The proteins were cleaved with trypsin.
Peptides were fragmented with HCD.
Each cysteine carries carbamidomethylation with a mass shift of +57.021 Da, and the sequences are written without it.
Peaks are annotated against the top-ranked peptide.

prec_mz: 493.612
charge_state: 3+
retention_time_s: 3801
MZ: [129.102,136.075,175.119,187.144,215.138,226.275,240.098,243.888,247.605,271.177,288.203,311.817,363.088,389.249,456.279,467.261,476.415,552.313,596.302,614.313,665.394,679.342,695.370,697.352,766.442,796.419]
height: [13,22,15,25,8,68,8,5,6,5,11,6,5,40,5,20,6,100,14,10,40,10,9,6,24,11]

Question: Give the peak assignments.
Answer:
| m/z | ion |
|---|---|
| 175.119 | y1 +R |
| 288.203 | y2 +L |
| 389.249 | y3 +T |
| 552.313 | y4 +Y |
| 665.394 | y5 +I |
| 766.442 | y6 +T |
| 614.313 | b5 |
| 271.177 | y2-NH3 |
| 240.098 | b2-H2O |
| 467.261 | b4-H2O |
| 596.302 | b5-H2O |
| 695.370 | b6-H2O |
| 796.419 | b7-H2O |
| 187.144 | internal TI-CO |
| 215.138 | internal TI |
| 456.279 | internal KVEV |
| 136.075 | imm. Y |

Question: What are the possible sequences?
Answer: EQKVEVTIYTLR 99%

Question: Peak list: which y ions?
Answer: y1, y2, y3, y4, y5 and y6.